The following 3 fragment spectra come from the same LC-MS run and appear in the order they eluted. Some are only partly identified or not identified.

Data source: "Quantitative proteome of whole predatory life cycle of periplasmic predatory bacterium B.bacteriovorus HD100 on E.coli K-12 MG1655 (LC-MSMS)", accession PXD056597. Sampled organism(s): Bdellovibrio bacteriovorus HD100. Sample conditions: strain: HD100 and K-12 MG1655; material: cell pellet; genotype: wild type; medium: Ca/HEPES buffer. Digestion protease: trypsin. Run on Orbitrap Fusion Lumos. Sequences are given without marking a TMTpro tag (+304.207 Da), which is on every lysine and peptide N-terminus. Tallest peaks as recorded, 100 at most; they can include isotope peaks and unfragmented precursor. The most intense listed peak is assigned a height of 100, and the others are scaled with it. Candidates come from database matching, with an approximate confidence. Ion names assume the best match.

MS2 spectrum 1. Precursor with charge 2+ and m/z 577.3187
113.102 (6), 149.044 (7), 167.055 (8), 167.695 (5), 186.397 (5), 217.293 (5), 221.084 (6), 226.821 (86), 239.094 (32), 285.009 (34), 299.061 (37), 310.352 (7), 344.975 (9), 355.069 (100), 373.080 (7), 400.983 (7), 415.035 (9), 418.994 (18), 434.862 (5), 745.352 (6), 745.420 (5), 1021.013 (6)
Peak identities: no assignments
Interpretation: unassigned

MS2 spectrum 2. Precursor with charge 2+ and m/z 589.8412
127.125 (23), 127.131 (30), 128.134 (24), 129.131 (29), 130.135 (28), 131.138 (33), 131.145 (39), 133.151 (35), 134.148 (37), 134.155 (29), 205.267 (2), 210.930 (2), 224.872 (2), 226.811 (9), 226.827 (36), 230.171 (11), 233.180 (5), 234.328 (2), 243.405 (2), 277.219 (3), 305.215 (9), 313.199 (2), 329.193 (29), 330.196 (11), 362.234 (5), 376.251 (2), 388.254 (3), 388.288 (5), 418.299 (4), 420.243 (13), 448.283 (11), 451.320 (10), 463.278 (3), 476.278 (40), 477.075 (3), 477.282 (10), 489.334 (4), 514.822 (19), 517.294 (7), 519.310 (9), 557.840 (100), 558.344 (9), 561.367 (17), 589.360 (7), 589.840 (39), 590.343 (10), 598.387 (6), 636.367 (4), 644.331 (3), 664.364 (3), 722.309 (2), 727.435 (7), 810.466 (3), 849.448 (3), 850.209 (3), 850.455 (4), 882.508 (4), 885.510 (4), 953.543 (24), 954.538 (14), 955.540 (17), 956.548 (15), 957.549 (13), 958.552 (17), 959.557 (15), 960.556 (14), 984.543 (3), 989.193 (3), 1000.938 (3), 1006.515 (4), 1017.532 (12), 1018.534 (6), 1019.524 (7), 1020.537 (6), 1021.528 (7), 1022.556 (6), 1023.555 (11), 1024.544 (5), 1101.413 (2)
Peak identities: no assignments
Interpretation: not identified

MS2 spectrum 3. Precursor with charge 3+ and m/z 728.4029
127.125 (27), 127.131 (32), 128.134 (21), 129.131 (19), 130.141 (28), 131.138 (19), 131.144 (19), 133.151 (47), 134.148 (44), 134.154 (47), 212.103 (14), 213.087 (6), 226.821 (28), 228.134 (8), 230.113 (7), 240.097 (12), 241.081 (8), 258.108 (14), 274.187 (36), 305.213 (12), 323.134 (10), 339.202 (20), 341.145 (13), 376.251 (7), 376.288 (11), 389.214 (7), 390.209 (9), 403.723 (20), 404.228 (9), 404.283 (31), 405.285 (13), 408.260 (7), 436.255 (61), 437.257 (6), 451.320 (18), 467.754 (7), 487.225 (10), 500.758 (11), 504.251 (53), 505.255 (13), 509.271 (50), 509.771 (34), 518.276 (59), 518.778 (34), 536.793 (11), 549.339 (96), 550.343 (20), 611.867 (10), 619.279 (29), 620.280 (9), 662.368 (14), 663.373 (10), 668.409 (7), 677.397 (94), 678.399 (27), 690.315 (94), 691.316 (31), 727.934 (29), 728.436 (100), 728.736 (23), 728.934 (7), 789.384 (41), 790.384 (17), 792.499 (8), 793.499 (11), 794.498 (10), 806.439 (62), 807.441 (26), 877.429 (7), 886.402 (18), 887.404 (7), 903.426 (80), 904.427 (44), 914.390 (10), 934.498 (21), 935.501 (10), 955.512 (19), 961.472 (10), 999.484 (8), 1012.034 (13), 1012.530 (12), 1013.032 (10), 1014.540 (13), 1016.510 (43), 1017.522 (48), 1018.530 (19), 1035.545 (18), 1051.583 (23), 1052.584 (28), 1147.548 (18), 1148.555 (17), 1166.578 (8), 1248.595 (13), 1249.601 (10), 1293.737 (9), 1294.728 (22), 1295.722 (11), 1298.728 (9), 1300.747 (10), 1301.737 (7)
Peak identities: 274.187 (y2 +VR), 389.214 (y3 +D), 961.472 (y8), 376.251 (b1 +A), 611.867 (b6++), 668.409 (b7++ +L), 955.512 (b12++), 305.213 (cleaved tag), 127.125 (reporter), 127.131 (reporter), 128.134 (reporter), 129.131 (reporter), 130.141 (reporter), 131.138 (reporter), 131.144 (reporter), 133.151 (reporter), 134.148 (reporter), 134.154 (reporter)
Interpretation: ALGEKDLWSADDVR
P(correct): 0.70
Probable co-eluting peptide: MIQEQTMLNVADNSGAR [z=3] - 390.209 (y4), 504.251 (y5), 549.339 (b2), 619.279 (y6), 677.397 (b3), 690.315 (y7), 789.384 (y8), 806.439 (b4), 903.426 (y9), 934.498 (b5), 1016.510 (y10), 1035.545 (b6), 1147.548 (y11), 1166.578 (b7), 1248.595 (y12)